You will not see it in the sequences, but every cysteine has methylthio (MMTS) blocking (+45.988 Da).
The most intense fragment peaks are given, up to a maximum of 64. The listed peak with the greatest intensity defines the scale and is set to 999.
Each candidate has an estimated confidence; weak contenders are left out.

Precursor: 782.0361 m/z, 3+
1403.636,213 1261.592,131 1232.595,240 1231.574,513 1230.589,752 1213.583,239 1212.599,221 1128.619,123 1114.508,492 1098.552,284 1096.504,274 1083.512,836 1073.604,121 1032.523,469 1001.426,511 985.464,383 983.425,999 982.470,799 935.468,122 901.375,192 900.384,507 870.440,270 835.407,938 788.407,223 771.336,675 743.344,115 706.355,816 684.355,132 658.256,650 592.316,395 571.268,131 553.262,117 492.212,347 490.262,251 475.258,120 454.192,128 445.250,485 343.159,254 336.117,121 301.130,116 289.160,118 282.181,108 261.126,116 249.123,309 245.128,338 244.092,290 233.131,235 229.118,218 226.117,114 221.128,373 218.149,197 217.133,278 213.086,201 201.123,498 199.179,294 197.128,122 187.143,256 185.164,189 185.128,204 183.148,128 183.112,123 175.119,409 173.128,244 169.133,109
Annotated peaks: y1 at 175.12, y2 at 289.16, y4 at 445.25, y5 at 592.32, y6 at 706.36, y7 at 835.41, y8 at 982.47, y9 at 1083.51, y10 at 1230.59, b2 at 301.13, b5 at 658.26, b6 at 771.34, b7 at 900.38, b8 at 1001.43, b9 at 1114.51, b10 at 1261.59, y10-H2O at 1212.60, y10-NH3 at 1213.58, b8-H2O at 983.43, b8-H2O^2 at 492.21, b9-H2O at 1096.50, a6 at 743.34, internal-FT-CO at 221.13, internal-NE at 244.09, internal-FT at 249.12
Assignment: HYNNEIETLFTFENFGVNR (firm, 99%)
Mods: none; Calculated mass: 2343.0920 Da; Bond coverage: 14 of 18; Neutral mass: 2343.086 Da; Order taken from the database: H1-Y2, N3-E5, G16-V17

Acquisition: In terms of species, the sample is from Saccharomyces cerevisiae. Sample conditions: material: whole cell lysate, affinity pulldown eluate; medium: YPD; time: mid-exponential phase. The sample was digested using trypsin. The experiment used Q Exactive as its mass spectrometer.